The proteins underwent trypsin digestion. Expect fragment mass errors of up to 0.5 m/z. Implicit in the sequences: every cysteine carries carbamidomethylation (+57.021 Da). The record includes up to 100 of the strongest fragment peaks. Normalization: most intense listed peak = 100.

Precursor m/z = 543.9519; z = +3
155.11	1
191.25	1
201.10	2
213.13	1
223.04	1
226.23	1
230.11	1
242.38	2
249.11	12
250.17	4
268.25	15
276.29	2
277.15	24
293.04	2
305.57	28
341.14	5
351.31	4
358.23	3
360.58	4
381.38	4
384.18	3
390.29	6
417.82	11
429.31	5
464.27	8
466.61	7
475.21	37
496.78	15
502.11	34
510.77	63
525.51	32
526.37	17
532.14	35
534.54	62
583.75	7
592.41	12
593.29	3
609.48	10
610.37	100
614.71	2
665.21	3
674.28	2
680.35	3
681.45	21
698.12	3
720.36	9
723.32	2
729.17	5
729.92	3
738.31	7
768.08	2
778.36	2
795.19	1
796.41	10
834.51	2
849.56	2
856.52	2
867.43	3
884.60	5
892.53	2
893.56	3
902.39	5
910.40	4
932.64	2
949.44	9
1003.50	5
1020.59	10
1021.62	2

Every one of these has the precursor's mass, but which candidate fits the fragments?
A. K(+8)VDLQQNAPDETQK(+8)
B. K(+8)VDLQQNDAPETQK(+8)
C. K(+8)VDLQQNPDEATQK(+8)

B = K(+8)VDLQQNDAPETQK(+8).

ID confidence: firm
Ion assignments: y1 = 155.11 | y3 = 384.18 | y5 = 610.37 | y5++ = 305.57 | y6 = 681.45 | y7 = 796.41 | y8 = 910.40 | y10++ = 583.75 | b3 = 351.31 | b4 = 464.27 | b5 = 592.41 | b6 = 720.36 | b7 = 834.51 | b7++ = 417.82 | b8 = 949.44 | b8++ = 475.21 | b9 = 1020.59 | b9++ = 510.77 | b12++ = 674.28 | b9-NH3 = 1003.50 | b9 isotope = 1021.62